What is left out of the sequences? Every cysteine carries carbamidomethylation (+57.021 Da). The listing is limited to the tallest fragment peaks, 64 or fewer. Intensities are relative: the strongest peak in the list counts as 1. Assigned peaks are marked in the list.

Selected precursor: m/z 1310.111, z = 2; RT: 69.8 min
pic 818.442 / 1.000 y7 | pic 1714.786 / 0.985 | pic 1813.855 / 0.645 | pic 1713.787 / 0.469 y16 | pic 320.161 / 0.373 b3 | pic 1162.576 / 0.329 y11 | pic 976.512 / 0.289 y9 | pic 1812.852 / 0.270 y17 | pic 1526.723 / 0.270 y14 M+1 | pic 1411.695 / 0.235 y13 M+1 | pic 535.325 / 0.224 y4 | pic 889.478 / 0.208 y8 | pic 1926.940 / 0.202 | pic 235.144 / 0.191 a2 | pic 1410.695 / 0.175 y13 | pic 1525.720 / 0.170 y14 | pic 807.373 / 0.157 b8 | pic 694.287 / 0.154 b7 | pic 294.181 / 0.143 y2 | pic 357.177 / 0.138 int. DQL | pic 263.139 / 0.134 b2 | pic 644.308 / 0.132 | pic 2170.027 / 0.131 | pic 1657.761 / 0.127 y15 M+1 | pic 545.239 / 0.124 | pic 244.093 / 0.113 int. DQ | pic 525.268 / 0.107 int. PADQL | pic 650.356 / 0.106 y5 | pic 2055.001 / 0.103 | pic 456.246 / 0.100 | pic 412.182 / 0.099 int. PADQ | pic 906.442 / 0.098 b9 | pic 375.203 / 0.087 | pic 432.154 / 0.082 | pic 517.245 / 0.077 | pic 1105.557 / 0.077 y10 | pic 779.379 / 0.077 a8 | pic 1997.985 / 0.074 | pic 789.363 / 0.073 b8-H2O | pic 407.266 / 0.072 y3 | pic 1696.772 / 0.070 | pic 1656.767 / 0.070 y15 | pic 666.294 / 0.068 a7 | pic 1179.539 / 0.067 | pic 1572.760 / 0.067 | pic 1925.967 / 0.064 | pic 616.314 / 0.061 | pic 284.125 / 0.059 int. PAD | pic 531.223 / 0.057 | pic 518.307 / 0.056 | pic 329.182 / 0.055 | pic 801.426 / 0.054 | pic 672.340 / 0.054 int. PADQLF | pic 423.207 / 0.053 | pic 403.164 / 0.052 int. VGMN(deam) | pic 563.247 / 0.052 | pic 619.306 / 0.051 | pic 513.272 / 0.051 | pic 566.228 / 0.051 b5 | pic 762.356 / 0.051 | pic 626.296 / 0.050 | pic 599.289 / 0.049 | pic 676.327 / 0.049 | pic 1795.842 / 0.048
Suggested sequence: YVGMN(deam)GAIVGMDTFGESAPADQLFK
Confidence: near certain, 98%
PTMs: deamidation on N5; Theoretical neutral mass: 2618.2033 Da; Protein match: Transketolase (tkt, A0A6L9JJE9); Protein positions: 622-646; Precursor neutral mass: 2618.207 Da; Order taken from the database: Y1-V2, M4-N5, G6-A7, T13-F14, P19-A20, F24-K25

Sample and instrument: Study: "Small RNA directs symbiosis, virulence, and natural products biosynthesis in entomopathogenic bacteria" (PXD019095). Species of origin: Photorhabdus laumondii. The sample was digested using trypsin. The mass spectrometer used for acquisition was Q Exactive.